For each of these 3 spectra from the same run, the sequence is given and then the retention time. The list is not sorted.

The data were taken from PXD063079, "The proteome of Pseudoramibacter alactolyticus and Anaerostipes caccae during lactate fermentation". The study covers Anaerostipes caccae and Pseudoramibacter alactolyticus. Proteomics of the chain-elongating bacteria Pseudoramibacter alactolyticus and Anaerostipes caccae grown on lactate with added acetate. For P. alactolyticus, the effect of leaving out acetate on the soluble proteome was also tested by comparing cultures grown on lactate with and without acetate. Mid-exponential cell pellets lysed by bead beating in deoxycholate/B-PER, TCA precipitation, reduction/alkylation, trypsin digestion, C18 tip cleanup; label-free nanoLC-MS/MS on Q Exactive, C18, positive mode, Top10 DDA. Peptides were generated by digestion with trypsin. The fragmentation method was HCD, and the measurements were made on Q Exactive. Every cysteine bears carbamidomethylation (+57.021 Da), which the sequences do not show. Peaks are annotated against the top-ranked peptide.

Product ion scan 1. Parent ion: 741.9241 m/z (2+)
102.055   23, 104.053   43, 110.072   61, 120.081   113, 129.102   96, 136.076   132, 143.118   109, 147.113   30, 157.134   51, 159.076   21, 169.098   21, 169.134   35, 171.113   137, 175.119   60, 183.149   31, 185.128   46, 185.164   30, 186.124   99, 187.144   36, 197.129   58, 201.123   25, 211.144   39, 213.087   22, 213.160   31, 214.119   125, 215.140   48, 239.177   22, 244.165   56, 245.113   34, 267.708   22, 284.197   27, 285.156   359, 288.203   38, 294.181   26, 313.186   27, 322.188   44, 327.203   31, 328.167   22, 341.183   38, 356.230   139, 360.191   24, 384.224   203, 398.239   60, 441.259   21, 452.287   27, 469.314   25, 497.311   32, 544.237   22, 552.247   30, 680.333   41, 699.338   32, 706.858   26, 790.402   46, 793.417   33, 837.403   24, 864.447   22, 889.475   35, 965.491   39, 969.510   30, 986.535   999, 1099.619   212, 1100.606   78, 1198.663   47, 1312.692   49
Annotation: 986.535 [y8+] | 285.156 [b3+] | 1099.619 [y9+] | 384.224 [b4+] | 356.230 [a4+] | 171.113 [b2+] | 214.119 [int(VN)] | 143.118 [a2+] | 186.124 [int(VN-CO)] | 175.119 [y1+] | 197.129 [int(PV)] | 104.053 [imm(M)] | 211.144 [int(LP)] | 288.203 [y2+] | 169.134 [int(PV-CO)] | 889.475 [y7+] | 699.338 [int(PVMIEE)] | 497.311 [b5+] | 183.149 [int(LP-CO)] | 213.160 [int(VL)] | 327.203 [int(NVL)] | 185.164 [int(VL-CO)] | 969.510 [y8-NH3+] | 313.186 [int(VNV)] | 469.314 [a5+] | 102.055 [imm(E)] | 328.167 [int(PVM)]
First choice: AVNVLPVMIEEIR
Estimated probability: 99%
Eluted at 56.1 min

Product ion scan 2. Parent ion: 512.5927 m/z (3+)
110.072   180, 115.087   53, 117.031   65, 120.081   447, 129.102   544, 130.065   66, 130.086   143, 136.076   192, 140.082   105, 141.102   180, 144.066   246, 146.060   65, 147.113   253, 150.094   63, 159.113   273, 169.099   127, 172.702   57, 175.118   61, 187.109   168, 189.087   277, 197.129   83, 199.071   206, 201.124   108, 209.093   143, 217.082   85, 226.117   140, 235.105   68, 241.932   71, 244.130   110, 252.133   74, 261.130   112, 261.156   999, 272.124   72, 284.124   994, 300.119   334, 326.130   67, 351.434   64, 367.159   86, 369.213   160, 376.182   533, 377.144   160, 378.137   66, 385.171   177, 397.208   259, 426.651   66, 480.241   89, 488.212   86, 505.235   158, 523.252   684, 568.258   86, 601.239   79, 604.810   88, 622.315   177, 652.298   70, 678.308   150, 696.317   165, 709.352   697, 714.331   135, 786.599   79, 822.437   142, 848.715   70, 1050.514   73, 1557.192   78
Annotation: 261.156 [y2+] | 284.124 [int(PAD)] | 709.352 [y6+] | 523.252 [y4+] | 129.102 [y1-H2O+] | 376.182 [y3+] | 120.081 [imm(F)] | 300.119 [b3-H2O+] | 189.087 [a2+] | 159.113 [int(SV-CO)] | 397.208 [int(PADI)] | 147.113 [y1+] | 199.071 [b2-H2O+] | 141.102 [int(PA-CO)] | 622.315 [y5+] | 385.171 [int(TPAD)] | 187.109 [int(SV)] | 696.317 [b7-H2O+] | 377.144 [int(FN(deam)N)] | 130.086 [y1-NH3+] | 822.437 [y7+] | 714.331 [b7+] | 169.099 [int(PA)] | 244.130 [y2-NH3+] | 201.124 [int(IS)] | 217.082 [b2+]
First choice: DTTPADIISVFN(deam)NK
Estimated probability: 98%
Eluted at 48.9 min

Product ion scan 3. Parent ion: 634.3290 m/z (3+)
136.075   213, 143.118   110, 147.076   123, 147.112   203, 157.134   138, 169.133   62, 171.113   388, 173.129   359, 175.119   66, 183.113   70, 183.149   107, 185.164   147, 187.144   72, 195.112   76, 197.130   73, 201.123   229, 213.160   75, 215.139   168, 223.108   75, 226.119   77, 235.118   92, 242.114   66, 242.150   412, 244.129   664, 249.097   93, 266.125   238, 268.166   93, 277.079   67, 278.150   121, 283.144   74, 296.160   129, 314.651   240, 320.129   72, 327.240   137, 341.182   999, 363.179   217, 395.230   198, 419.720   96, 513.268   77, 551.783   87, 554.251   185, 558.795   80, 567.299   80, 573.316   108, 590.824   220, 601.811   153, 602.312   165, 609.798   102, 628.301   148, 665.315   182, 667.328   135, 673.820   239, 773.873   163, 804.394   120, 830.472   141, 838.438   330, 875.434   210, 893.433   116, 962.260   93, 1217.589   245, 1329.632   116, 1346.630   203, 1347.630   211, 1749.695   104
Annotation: 242.150 [b3+] | 171.113 [b2+] | 1217.589 [y10+] | 673.820 [y11++] | 136.075 [imm(Y)] | 1347.630 [y11+ 13C] | 875.434 [y7+] | 147.112 [y1+] | 1346.630 [y11+] | 554.251 [y4+] | 665.315 [y11-NH3++] | 773.873 [y13++] | 667.328 [y5+] | 804.394 [y6+] | 143.118 [a2+] | 551.783 [y9++]
First choice: LGAITVEN(deam)NIAHIDYEK
Estimated probability: 95%
Eluted at 36.6 min